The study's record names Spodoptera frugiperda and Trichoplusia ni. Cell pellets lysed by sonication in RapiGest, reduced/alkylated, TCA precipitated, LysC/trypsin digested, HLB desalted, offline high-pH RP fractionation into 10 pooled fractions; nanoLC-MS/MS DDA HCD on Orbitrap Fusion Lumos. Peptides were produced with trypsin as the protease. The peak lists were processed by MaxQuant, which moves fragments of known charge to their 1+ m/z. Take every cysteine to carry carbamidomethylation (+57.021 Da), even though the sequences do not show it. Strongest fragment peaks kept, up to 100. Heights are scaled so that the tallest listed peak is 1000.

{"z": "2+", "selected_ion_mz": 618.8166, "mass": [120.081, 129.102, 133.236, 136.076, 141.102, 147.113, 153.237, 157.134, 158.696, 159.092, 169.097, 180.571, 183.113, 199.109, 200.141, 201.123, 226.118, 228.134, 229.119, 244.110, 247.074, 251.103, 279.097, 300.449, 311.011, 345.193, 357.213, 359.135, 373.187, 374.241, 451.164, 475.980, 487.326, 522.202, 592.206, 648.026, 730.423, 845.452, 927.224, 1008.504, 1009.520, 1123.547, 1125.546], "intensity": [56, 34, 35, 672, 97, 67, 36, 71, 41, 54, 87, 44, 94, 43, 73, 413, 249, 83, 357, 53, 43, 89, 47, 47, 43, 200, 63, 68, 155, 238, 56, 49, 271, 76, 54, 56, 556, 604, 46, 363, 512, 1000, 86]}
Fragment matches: 129.102 -> y1-H2O, 136.076 -> imm(Y), 147.113 -> y1, 159.092 -> imm(W), 200.141 -> internal LN-CO, 201.123 -> a2, 228.134 -> internal LN, 229.119 -> b2, 244.110 -> internal GW, 251.103 -> internal DY-CO, 279.097 -> internal DY, 357.213 -> y3-NH3, 359.135 -> internal DGW, 374.241 -> y3, 487.326 -> y4, 522.202 -> internal YDGW, 730.423 -> y6, 845.452 -> y7, 1008.504 -> y8, 1123.547 -> y9
Proposed sequence: IDYDGWLNIK
Probability: 0.99
Molecular formula: C58H85N13O17
Monoisotopic mass: 1235.6186 Da
Precursor mass error: +0.0 ppm
Explained intensity: 70%
Cleavages seen: 7 of 9
Order taken from the database: G5-W6, N8-I9